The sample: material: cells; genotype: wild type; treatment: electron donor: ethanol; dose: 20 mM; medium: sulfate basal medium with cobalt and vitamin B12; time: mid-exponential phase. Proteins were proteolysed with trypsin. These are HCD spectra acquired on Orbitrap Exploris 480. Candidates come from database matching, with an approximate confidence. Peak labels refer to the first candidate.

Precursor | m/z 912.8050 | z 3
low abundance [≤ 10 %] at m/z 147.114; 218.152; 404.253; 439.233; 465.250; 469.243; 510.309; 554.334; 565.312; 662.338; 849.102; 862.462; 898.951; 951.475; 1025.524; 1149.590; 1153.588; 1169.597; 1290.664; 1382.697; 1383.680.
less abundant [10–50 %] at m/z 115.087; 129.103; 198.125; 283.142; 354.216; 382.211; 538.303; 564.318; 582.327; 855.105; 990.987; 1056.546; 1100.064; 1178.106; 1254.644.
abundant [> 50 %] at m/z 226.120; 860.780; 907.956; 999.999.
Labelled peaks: y1 at 147.114; y2 at 218.152; y4 at 404.253; y6 at 662.338; y8 at 862.462; y9 at 1025.524; y10 at 1153.588; y11 at 1254.644; y12 at 1382.697; y16++ at 907.956; y17++ at 951.475; y18++ at 999.999; y19++ at 1056.546; y20++ at 1100.064; y21++ at 1149.590; y22++ at 1178.106; y24++ at 1290.664; y24+++ at 860.780; b4 at 382.211; b5 at 439.233; b6 at 538.303; y16-H2O++ at 898.951; y18-H2O++ at 990.987; y22-NH3++ at 1169.597; a2 at 129.103; a4 at 354.216; a6 at 510.309; int(PQ-CO) at 198.125; int(PQ) at 226.120; int(PQG) at 283.142; int(PQGVS) at 469.243; int(PQGVSL) at 582.327
Proposed peptide: GVPQGVSLPSPPTHQTQYSIEESVAK
Posterior probability: 99%
Elemental formula: C120H190N32O41
Precursor mass error: +6.0 ppm
Matched intensity: 90%
Bond coverage: 17 of 25